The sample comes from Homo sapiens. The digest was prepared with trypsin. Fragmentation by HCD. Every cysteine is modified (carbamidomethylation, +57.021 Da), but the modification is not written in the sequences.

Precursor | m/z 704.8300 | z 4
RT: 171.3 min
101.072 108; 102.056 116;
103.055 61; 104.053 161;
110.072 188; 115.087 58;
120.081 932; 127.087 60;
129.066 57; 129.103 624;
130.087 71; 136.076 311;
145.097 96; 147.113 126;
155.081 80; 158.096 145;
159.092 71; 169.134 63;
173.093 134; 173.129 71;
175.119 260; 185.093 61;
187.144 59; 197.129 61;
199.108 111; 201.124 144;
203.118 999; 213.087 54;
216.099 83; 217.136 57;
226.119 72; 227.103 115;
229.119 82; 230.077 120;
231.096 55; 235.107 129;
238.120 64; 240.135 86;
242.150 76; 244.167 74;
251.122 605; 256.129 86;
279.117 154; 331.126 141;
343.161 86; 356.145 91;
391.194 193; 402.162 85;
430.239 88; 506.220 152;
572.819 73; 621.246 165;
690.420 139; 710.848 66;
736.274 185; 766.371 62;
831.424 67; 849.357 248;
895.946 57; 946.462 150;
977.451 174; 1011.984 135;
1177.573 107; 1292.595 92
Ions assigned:
101.072 → Q immonium
102.056 → E immonium
104.053 → M immonium
120.081 → F immonium
145.097 → internal AT-CO
155.081 → internal AT-H2O
173.093 → internal AT
173.129 → internal SI-CO
175.119 → y(1)
201.124 → internal SI
213.087 → internal TE-H2O
229.119 → internal DL
231.096 → internal TE
242.150 → internal LQ
251.122 → a(2)
279.117 → b(2)
391.194 → y(3)
506.220 → y(4)
621.246 → y(5)
710.848 → y(12)²⁺
736.274 → y(6)
766.371 → y(13)-NH3²⁺
831.424 → y(14)²⁺
849.357 → y(7)
895.946 → y(15)²⁺
946.462 → y(16)²⁺
977.451 → y(8)
1011.984 → y(17)²⁺
1177.573 → y(10)
1292.595 → y(11)
Putative peptide: FMATN(+0.98)DLMTELQKDSIKLDDDSER (prob. 98%)
Modifications: deamidation on N5
Chemical formula: C117H190N30O46S2
Calculated mass: 2815.2892 Da
Precursor mass error: +0.6 ppm
Backbone bonds with an ion: 15 of 23
Organism: Homo sapiens
Observed mass: 2815.291 Da
Residues the ladder does not order: F1-M2, A3-L7, L11-Q12, S15-I16, S22-E23